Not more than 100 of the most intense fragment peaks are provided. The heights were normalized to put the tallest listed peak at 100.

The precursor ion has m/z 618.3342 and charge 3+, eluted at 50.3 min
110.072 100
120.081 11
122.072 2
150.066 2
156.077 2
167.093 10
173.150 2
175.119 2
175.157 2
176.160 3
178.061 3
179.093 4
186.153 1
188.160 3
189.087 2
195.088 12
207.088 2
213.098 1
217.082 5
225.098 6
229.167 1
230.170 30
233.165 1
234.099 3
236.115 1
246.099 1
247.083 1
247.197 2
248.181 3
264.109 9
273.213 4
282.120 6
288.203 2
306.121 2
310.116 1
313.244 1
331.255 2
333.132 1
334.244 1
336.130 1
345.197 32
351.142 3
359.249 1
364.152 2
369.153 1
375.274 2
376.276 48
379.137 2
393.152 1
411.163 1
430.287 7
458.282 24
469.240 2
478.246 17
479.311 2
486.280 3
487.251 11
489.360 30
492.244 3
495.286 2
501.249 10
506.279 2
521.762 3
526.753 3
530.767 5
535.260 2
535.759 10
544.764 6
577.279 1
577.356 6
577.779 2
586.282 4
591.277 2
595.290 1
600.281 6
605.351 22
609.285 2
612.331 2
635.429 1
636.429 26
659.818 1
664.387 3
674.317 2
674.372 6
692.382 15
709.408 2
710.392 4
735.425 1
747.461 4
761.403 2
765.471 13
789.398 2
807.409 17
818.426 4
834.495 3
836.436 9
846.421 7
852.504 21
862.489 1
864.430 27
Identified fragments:
376.276,y1 +K(tmt)
489.360,y2 +L
636.429,y3 +F
765.471,y4 +E
852.504,y5 +S
495.286,y6²⁺ +H
345.197,b1 +(tmt)-D
458.282,b2 +L
605.351,b3 +F
692.382,b4 +S
807.409,b5 +D
864.430,b6 +G
501.249,b7²⁺ +H
544.764,b8²⁺ +S
609.285,b9²⁺ +E
359.249,y1-NH3
747.461,y4-H2O
834.495,y5-H2O
486.280,y6-H2O²⁺
674.372,b4-H2O
789.398,b5-H2O
846.421,b6-H2O
492.244,b7-H2O²⁺
535.759,b8-H2O²⁺
600.281,b9-H2O²⁺
430.287,a2
577.356,a3
664.387,a4
836.436,a6
612.331,prec-H2O³⁺
167.093,GH-CO internal
189.087,SE-CO internal
195.088,GH internal
207.088,HS-H2O internal
217.082,SE internal
225.098,HS internal
264.109,GHS-H2O internal
282.120,GHS internal
310.116,DGH internal
364.152,SEF internal
411.163,GHSE internal
110.072,Imm-H
120.081,Imm-F
230.170,intact tag
Best hit: (tmt)-DLFSDGHSEFLK(tmt)
Reliability: 0.99
Mods: a TMT 6/10/11-plex tag on the N-terminus and a TMT 6/10/11-plex tag on K12; Theoretical neutral mass: 1851.9773 Da; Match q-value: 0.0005; Species: Mus musculus; Neutral mass: 1851.981 Da

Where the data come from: The material is from Mus musculus. Digestion enzyme: trypsin. Peptides were fragmented with HCD and the spectra were recorded on Q Exactive.